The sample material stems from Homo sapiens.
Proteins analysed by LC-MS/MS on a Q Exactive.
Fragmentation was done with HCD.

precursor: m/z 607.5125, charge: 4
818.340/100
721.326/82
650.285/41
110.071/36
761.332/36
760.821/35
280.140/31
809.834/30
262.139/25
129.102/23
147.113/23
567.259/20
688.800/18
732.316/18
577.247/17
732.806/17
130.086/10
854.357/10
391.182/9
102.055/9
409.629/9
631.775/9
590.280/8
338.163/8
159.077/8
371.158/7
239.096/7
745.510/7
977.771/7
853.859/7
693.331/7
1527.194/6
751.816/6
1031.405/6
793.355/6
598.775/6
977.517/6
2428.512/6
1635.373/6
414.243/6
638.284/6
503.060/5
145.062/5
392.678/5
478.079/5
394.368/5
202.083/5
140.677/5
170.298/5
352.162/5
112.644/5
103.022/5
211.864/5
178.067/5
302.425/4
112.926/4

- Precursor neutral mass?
  The m/z less the proton mass (1.00728), all multiplied by 4, is 2426.021 Da.

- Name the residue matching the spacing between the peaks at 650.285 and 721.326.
  They sit 71.041 apart, and that matches alanine (A) (residue mass 71.037).

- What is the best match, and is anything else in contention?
  AAHPSADAAN[Deamidated]GSNEDRGEVADEDK
Assignment confidence: 99%
Competing matches: none

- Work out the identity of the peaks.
  147.113 (y1+), 262.139 (y2+), 391.182 (y3+), 577.247 (y5+), 567.259 (y10++), 631.775 (y11++), 688.800 (y12++), 732.316 (y13++), 760.821 (y14++), 818.340 (y15++), 853.859 (y16++), 280.140 (b3+), 650.285 (b7+), 721.326 (b8+), 129.102 (y1-H2O+), 130.086 (y1-NH3+), 751.816 (y14-H2O++), 809.834 (y15-NH3++), 352.162 (b8-H2O++), 693.331 (a8+), 145.062 (GS internal), 159.077 (SA internal), 202.083 (SN internal), 371.158 (PSAD internal), 102.055 (immonium E), 110.071 (immonium H), 854.357 (y16++ isotope)